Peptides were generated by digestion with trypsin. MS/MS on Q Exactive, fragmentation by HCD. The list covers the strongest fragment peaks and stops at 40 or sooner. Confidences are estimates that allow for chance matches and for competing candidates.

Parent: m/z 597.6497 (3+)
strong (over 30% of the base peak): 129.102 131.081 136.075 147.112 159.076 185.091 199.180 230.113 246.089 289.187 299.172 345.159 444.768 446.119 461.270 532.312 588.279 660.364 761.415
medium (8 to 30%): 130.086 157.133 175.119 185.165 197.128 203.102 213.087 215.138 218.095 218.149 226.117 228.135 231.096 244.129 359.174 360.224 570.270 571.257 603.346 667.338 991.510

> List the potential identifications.
- SAALNMVITETGAATAAAK [secure]

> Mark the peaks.
147.112 = y1, 218.149 = y2, 289.187 = y3, 360.224 = y4, 461.270 = y5, 532.312 = y6, 603.346 = y7, 660.364 = y8, 761.415 = y9, 991.510 = y11, 159.076 = b2, 230.113 = b3, 588.279 = b6, 129.102 = y1-H2O, 130.086 = y1-NH3, 570.270 = b6-H2O, 571.257 = b6-NH3, 131.081 = a2, 197.128 = int IT-H2O, 203.102 = int TE-CO, 213.087 = int TE-H2O, 215.138 = int IT, 218.095 = int NM-CO, 226.117 = int AAT-H2O, 228.135 = int LN, 231.096 = int TE, 244.129 = int AAT, 246.089 = int NM, 299.172 = int ALN, 345.159 = int NMV, 359.174 = int LNM

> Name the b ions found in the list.
b2, b3 and b6.

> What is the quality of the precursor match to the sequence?
Referenced to the computed m/z of 597.6487, the error is +1.6 ppm.